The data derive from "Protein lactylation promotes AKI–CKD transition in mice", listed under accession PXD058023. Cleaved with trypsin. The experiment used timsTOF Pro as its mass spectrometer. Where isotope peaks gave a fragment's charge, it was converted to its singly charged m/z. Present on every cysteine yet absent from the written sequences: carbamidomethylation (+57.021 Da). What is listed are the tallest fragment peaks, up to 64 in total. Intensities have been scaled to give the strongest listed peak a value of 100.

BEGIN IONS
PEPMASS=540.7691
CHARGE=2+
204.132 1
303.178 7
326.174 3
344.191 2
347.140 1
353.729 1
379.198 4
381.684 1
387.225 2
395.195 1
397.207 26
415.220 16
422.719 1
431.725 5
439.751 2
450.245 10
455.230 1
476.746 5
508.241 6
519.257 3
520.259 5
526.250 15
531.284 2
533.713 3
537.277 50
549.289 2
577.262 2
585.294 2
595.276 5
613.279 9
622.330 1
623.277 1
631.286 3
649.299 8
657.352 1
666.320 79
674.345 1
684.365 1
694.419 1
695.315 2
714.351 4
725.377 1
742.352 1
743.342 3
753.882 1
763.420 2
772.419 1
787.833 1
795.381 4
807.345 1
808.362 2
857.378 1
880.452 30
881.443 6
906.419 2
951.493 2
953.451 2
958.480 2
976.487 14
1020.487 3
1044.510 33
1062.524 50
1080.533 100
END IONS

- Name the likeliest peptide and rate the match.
  EAK(+86.04)ESFQR
Confidence in the match: 90%

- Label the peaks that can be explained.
  - 303.178: y2
- 387.225: a3
- 397.207: b3-H2O
- 415.220: b3
- 431.725: y6-H2O²⁺
- 450.245: y3
- 526.250: b4-H2O
- 537.277: y4
- 613.279: b5-H2O
- 631.286: b5
- 649.299: y5-NH3
- 666.320: y5
- 880.452: y6
- 906.419: b7
- 951.493: y7
- 1080.533: p

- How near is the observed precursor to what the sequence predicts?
  The m/z should be 540.7696 in theory, so the error is -1.0 ppm.

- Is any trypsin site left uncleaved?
  No, none.